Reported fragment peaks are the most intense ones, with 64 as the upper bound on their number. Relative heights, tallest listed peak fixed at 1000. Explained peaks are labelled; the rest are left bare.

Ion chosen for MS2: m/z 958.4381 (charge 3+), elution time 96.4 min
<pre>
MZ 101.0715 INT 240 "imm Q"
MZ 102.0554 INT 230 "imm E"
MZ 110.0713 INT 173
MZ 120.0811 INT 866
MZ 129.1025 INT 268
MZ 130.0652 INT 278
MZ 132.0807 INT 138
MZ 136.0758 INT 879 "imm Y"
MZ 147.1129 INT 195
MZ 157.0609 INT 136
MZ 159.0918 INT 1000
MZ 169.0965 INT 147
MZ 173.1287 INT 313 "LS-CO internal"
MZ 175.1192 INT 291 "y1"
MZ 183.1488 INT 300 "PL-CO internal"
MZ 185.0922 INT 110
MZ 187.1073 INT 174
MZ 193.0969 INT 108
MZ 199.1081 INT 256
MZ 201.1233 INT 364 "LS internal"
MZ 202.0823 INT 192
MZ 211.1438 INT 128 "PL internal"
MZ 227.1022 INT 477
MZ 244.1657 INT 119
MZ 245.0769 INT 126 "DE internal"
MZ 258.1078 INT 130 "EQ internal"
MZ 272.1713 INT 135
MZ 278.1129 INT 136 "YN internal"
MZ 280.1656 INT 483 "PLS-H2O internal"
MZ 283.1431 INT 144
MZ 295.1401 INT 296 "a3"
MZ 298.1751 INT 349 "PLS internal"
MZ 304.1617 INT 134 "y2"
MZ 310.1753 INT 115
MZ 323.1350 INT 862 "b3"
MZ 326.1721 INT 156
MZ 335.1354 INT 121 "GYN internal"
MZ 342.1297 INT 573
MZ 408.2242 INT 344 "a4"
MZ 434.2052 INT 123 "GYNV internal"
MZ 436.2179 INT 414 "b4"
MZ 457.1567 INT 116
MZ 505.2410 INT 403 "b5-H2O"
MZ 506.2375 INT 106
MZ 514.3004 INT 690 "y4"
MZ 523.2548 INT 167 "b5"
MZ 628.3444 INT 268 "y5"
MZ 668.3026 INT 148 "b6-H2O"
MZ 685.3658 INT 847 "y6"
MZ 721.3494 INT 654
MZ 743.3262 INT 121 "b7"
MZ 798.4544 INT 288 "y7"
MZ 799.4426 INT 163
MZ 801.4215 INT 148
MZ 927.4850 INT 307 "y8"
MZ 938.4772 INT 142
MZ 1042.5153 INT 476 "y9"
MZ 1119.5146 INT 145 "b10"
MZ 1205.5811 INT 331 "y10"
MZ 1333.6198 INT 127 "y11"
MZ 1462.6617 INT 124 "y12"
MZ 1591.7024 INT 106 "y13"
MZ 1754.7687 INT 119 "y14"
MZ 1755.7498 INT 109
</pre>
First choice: [Gln->pyro-Glu]-QNPLSYGYNVYEEQYDELGNPIER
Confidence: almost certain
Also possible: nothing close
Modified residues: cyclisation to pyroglutamate on the N-terminus
Matched intensity: 60%
Measured neutral mass: 2872.292 Da
Order not shown by the fragments: Q1-P3, Y6-G7, Y8-V10, P21-I22

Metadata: This sample is of Drosophila melanogaster origin. The peptides result from digestion with trypsin. Instrument used: Q Exactive. Fragmentation used: HCD.